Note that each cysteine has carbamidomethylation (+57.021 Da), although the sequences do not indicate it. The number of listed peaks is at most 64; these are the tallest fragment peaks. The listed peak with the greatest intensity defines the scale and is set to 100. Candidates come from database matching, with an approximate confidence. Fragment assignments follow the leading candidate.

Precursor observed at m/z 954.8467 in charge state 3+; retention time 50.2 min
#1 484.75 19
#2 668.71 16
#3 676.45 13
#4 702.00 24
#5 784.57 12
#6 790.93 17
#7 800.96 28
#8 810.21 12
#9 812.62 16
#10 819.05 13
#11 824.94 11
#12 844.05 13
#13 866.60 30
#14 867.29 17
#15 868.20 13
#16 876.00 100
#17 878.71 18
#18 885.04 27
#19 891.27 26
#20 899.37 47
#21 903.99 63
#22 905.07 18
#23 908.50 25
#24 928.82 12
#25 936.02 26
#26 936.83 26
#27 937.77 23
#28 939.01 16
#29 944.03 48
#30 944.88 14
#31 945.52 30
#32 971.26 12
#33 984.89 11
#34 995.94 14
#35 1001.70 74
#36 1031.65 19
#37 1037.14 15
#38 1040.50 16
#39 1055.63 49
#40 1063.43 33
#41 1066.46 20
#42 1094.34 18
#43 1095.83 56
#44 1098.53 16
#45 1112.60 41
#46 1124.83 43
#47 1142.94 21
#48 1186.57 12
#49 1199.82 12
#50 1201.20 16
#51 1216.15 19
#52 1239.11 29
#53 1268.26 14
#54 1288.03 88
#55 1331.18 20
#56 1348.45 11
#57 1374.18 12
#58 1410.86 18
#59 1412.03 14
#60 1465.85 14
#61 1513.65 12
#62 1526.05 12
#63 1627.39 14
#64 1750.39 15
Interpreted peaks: 899.37: y8, 1055.63: y10, 1112.60: y11, 812.62: y16²⁺, 1031.65: y21²⁺, 702.00: b6, 800.96: b7, 790.93: b15²⁺, 876.00: b17²⁺, 903.99: b18²⁺, 1124.83: b23²⁺, 1288.03: b26²⁺, 810.21: b16-H2O²⁺
Peptide call: M[+15.9949]HMTGQVPAGNVLIDGIGVGDIGNIVLR [0.55] / MHM[+15.9949]TGQVPAGNVLIDGIGVGDIGNIVLR [0.45]
Protein: Ribonuclease J (rnj, A0A2T5IRE2)
Position in protein: 426-453

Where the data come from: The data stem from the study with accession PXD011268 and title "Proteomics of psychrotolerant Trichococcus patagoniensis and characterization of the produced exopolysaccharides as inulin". The sample originates from Trichococcus patagoniensis. Sample conditions: strain: DSM 18806T; material: cells; treatment: growth at 30 °C; extract: French press lysate, in-gel tryptic digest; fraction: gel slice a. The digest was prepared with trypsin. Instrument and fragmentation method: LTQ Orbitrap, CID. Fragments were measured at unit resolution, so match them within 0.5 m/z.